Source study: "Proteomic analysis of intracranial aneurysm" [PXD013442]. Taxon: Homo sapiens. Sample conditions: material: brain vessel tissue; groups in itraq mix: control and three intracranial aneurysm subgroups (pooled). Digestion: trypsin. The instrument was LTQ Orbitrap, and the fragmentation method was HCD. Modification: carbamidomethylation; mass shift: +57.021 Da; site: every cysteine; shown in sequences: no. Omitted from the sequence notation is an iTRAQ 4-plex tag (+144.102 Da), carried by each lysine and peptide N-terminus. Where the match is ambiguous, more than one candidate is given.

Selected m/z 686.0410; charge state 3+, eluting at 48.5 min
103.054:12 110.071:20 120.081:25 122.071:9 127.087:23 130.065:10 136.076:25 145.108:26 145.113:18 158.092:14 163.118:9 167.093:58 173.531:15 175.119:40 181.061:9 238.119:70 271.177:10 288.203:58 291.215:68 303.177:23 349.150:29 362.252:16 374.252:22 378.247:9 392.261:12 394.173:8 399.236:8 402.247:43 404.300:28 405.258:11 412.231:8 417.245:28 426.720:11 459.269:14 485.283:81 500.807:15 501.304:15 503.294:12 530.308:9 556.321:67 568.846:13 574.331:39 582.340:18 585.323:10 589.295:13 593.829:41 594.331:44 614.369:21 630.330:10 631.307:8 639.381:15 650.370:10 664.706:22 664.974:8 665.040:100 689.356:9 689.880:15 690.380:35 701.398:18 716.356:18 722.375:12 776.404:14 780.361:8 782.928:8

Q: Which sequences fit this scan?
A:
1) ILAGDKNYITM[Oxidation]DELR | firm, 99%

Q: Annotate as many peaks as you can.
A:
- 288.203: y2
- 175.119: y1
- 417.245: y3
- 136.076: immonium Y
- 664.706: precursor-CH4SO+++
- 614.369: b5
- 716.356: y6-CH4SO
- 582.340: b8++
- 501.304: b7++ 13C
- 500.807: b7++
- 158.092: y1-NH3
- 271.177: y2-NH3
- 780.361: y6
- 399.236: y3-H2O

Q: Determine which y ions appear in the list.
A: y1, y2, y3 and y6.

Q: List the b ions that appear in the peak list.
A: b5, b7 and b8.

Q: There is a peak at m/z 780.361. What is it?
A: m/z 780.361 is assigned as y6, that is, the last 6 residues (TMDELR), charge 1+.

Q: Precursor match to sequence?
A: m/z (calc) = 686.0377; error = +4.7 ppm.